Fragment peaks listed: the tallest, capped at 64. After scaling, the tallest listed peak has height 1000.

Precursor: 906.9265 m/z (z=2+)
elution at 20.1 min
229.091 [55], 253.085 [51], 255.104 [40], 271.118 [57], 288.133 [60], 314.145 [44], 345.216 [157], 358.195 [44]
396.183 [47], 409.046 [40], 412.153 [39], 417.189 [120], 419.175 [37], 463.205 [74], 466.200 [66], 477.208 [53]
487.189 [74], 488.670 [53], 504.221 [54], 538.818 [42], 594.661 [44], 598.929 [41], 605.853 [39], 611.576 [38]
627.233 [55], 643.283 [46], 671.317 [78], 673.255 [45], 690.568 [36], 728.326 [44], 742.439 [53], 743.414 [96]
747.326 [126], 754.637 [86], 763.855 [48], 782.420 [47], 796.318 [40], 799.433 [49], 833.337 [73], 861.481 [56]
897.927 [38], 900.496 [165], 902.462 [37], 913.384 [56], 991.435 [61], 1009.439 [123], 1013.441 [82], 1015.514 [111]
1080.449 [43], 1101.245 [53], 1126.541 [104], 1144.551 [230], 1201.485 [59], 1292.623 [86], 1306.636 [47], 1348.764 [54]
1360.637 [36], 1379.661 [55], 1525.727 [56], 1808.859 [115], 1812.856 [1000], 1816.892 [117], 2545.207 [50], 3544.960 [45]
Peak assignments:
799.43,y8
900.50,y9
1015.51,y10
1144.55,y11
1525.73,y14
288.13,b2
913.38,b7
782.42,y8-NH3
1126.54,y11-H2O
1360.64,y13-H2O
417.19,b3-H2O
504.22,b4-H2O
897.93,p-H2O^2
1812.86,p
Candidate: WTFSFEDTGPNSVGLR 90%
Modified residues: none
Precursor error: -5.2 ppm
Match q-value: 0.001
Measured neutral mass: 1811.838 Da
Stretches of unproven order: W1-T2, F3-F5, G9-R16

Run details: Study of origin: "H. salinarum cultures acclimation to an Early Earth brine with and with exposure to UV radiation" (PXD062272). Sample source (organism): Halobacterium salinarum NRC-1. Conditions of this sample: strain: NRC-1; material: cell envelope extract; extract: cell envelope proteins, tryptic digest. Protease: trypsin. MS instrument: maXis.